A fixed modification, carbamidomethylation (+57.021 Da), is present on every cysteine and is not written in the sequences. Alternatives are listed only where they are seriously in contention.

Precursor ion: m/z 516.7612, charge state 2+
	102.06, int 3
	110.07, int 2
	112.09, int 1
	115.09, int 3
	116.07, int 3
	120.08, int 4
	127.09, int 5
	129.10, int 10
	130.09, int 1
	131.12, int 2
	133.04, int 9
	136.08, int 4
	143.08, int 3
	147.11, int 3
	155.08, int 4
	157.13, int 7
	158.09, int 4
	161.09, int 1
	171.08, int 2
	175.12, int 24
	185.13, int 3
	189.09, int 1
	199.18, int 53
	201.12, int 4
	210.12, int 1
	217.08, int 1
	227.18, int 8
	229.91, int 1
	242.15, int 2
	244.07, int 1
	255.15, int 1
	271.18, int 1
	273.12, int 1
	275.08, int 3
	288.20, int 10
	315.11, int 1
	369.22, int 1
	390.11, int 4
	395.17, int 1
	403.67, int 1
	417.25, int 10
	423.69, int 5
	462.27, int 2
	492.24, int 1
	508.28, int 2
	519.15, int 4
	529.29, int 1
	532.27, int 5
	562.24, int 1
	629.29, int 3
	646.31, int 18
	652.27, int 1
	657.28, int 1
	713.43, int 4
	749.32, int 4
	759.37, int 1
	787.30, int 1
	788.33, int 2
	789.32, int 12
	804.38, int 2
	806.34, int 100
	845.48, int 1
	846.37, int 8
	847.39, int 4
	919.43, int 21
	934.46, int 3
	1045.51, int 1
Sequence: IICNDELR [almost certain, 99%]
Matched intensity: 71%
Bonds covered: 7 of 7
Observed mass: 1031.508 Da
Fragment annotation: {"806.34": "y6", "199.18": "a2", "175.12": "y1", "919.43": "y7", "646.31": "y5", "789.32": "y6-17", "288.20": "y2", "417.25": "y3", "133.04": "imm. C(cam)", "227.18": "b2", "532.27": "y4", "519.15": "int CNDE", "158.09": "y1-17", "390.11": "int CND", "629.29": "y5-17", "275.08": "int CN", "102.06": "imm. E", "788.33": "y6-18", "112.09": "imm. R-17", "403.67": "y6(2+)", "271.18": "y2-17"}

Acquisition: Digestion was done with trypsin. Acquired on Q Exactive.